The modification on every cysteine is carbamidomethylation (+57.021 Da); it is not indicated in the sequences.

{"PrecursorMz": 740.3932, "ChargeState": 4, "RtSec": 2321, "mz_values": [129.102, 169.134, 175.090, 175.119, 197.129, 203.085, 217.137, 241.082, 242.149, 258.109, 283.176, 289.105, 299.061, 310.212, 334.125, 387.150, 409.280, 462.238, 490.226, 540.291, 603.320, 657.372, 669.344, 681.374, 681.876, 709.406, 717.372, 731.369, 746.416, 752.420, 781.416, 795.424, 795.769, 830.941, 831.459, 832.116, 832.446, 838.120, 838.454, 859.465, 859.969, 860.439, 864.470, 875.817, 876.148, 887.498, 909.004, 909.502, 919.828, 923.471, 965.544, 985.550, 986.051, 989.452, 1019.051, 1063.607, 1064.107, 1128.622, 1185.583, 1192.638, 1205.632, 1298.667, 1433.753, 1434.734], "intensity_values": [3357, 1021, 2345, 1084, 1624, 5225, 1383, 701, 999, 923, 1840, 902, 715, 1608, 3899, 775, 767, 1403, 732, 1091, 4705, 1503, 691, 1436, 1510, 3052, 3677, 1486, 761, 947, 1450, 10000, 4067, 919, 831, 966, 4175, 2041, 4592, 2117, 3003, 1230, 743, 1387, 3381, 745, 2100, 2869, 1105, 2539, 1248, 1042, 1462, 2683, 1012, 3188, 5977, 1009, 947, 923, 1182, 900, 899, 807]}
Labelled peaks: 795.424 -> y_14 2+, 1064.107 -> y_19 2+ isotope, 203.085 -> b_2, 838.454 -> y_22 3+ isotope, 334.125 -> b_3, 876.148 -> y_23 3+ isotope, 1063.607 -> y_19 2+, 709.406 -> y_19 3+, 859.969 -> y_15 2+ isotope, 909.502 -> y_16 2+ isotope, 175.090 -> a_2, 859.465 -> y_15 2+, 909.004 -> y_16 2+, 838.120 -> y_22 3+, 283.176 -> int. PGK, 310.212 -> int. PVI, 681.876 -> y_12 2+ isotope, 681.374 -> y_12 2+, 875.817 -> y_23 3+, 965.544 -> y_17 2+, 540.291 -> y_9 2+, 175.119 -> y_1, 752.420 -> y_20 3+, 1192.638 -> y_21 2+, 387.150 -> int. QEE, 409.280 -> int. PVIV
Match: MAMLQEEPVIVKPMPGKPNTQNPPRR (prob. 0.99)
Bonds covered: 13 of 25; From protein: Transport and Golgi organization protein 1 homolog (MIA3, Q5JRA6); Observed mass: 2957.544 Da; Order taken from the database: M1-A2, P8-V9, P13-M14, P15-K17, P18-R25

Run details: Taxonomy: Homo sapiens. The protease here was trypsin. Note that fragmentation was by HCD.